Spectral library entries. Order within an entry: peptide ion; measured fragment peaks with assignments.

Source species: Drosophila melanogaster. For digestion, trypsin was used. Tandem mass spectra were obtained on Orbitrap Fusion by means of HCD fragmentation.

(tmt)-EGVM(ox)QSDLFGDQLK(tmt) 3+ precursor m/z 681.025
> 120.081(38) [immonium F]
> 136.076(20)
> 166.053(16)
> 172.072(8)
> 175.119(41)
> 216.155(46)
> 230.170(97) [intact tag]
> 248.181(19)
> 301.244(21)
> 315.259(9)
> 329.238(39)
> 331.672(14)
> 343.254(17)
> 359.213(9) [b1]
> 376.276(100) [y1]
> 377.238(9)
> 393.233(9)
> 396.227(8)
> 400.276(27)
> 416.234(9) [b2]
> 417.246(42)
> 456.338(18)
> 463.308(17)
> 473.328(7)
> 487.308(16) [a3]
> 489.360(36) [y2]
> 515.302(49) [b3]
> 530.292(36)
> 531.316(23)
> 570.381(7)
> 585.381(17)
> 598.340(8) [b4-CH4SO]
> 600.391(14) [y3-NH3]
> 603.310(15)
> 617.418(19) [y3]
> 620.397(14)
> 630.384(16)
> 643.376(21)
> 648.890(20)
> 649.391(26)
> 662.338(31) [b4]
> 699.424(13)
> 714.423(11)
> 732.354(7)
> 732.446(8) [y4]
> 759.427(16)
> 789.467(37) [y5]
> 791.448(15)
> 826.482(12)
> 827.483(16)
> 831.422(10)
> 884.484(14)
> 928.458(34) [b7-CH4SO]
> 936.536(13) [y6]
> 945.491(36)
> 954.512(7)
> 962.461(15)
> 992.455(35) [b7]
> 1033.498(40)
> 1105.538(9) [b8]
> 1146.583(14)
> 1204.630(8)
> 1220.623(34)
> 1221.626(67)
Probability correct: 99%

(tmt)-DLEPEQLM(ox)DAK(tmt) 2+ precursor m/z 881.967
> 173.149(2)
> 176.159(3)
> 186.153(2)
> 188.159(3)
> 227.102(4) [internal EP]
> 230.170(41) [intact tag]
> 248.180(3)
> 260.204(3)
> 273.212(13)
> 288.235(2)
> 301.243(4)
> 345.196(57) [b1]
> 355.160(12) [internal PEQ]
> 376.275(22) [y1]
> 430.285(18) [a2]
> 447.312(72) [y2]
> 457.296(3)
> 458.280(34) [b2]
> 468.244(3) [internal PEQL]
> 516.333(4)
> 559.328(30) [a3]
> 562.339(16) [y3]
> 586.320(3)
> 587.323(100) [b3]
> 645.375(24) [y4-CH4SO]
> 666.308(4)
> 684.375(5) [b4]
> 709.375(3) [y4]
> 758.459(15) [y5-CH4SO]
> 779.411(5)
> 785.423(6) [a5]
> 813.418(18) [b5]
> 814.928(7)
> 822.458(2) [y5]
> 830.445(4)
> 840.962(6)
> 849.467(3)
> 849.968(73) [prec-CH4SO²⁺]
> 869.491(4)
> 874.455(4)
> 886.518(8) [y6-CH4SO]
> 913.481(9) [a6]
> 941.476(23) [b6]
> 955.487(3)
> 957.496(3)
> 1015.561(4) [y7-CH4SO]
> 1026.566(6) [a7]
> 1054.560(11) [b7]
> 1094.603(2)
> 1112.612(46) [y8-CH4SO]
> 1137.596(4) [b8-CH4SO]
> 1176.611(6) [y8]
> 1198.614(3)
> 1223.645(2)
> 1241.655(5) [y9-CH4SO]
> 1252.623(16) [b9-CH4SO]
> 1323.661(3) [b10-CH4SO]
> 1354.739(5) [y10-CH4SO]
> 1469.766(3)
> 1524.785(2)
> 1526.792(2)
> 1540.802(4)
> 1541.802(11)
> 1543.809(11)
Probability correct: 99%

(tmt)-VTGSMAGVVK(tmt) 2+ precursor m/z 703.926
> 136.075(6)
> 158.092(2)
> 173.149(4)
> 175.119(10)
> 175.156(2)
> 176.159(6)
> 186.152(3)
> 188.159(6)
> 230.170(100) [intact tag]
> 248.180(9)
> 273.212(5)
> 301.243(29) [a1]
> 317.201(3)
> 329.238(30) [b1]
> 331.217(3)
> 345.223(5)
> 359.212(4)
> 376.275(46) [y1]
> 383.161(3)
> 386.259(5)
> 402.290(3) [a2]
> 430.285(11) [b2]
> 475.343(26) [y2]
> 487.306(7) [b3]
> 524.275(3)
> 546.343(5) [a4]
> 574.339(17) [b4]
> 574.411(5) [y3]
> 600.391(10)
> 629.381(3)
> 631.432(21) [y4]
> 636.388(3)
> 636.890(4)
> 640.421(4)
> 654.832(3)
> 673.370(5)
> 677.384(7)
> 682.411(4)
> 687.369(3) [b5-H2O]
> 695.421(6)
> 723.262(4)
> 748.422(3) [a6]
> 776.416(13) [b6]
> 794.336(3)
> 822.331(7)
> 833.437(24) [b7]
> 833.506(6) [y6]
> 904.510(5) [a8]
> 920.542(4) [y7]
> 932.505(21) [b8]
> 935.415(3)
> 944.483(3)
> 977.563(9) [y8]
> 1026.519(3)
> 1031.573(10) [b9]
> 1078.610(20) [y9]
> 1092.478(4)
> 1121.476(3)
> 1177.678(5)
> 1248.715(14)
> 1249.717(34)
> 1250.555(3)
> 1251.549(6)
> 1253.556(5)
Probability correct: 99%